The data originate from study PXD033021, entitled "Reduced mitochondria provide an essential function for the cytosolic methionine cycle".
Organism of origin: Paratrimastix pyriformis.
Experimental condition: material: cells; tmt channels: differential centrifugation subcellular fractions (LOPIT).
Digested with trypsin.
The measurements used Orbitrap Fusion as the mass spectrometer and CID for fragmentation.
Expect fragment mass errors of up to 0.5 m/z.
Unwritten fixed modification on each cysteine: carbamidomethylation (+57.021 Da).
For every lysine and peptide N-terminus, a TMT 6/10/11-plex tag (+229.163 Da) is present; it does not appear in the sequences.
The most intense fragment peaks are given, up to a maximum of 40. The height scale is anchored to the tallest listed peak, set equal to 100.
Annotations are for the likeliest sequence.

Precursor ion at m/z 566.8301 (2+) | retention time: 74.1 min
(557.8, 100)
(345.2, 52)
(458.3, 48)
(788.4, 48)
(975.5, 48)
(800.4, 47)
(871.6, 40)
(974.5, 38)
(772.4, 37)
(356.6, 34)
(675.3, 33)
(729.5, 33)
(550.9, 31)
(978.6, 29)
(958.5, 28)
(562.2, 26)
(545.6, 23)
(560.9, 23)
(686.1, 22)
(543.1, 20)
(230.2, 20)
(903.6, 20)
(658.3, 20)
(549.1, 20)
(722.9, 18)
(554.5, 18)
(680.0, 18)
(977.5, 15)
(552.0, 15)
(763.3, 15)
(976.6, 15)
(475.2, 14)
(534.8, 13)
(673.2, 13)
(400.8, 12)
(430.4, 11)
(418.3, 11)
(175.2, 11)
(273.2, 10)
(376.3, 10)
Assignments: 175.2 is y1+, 345.2 is b1+, 430.4 is a2+, 458.3 is b2+, 475.2 is y5+, 557.8 is p-H2O++, 562.2 is y6+, 658.3 is b4+ or y7-NH3+, 675.3 is y7+, 729.5 is b5+, 788.4 is y8+, 800.4 is b6+, 871.6 is b7+, 958.5 is b8+
Possible peptides:
  DLISAAASR	99%
PTMs: only the fixed ones | Calculated monoisotopic mass: 1131.6451 Da | Mass error: +0.5 ppm | Backbone bonds with an ion: 8 of 8 | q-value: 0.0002 | Species: Paratrimastix pyriformis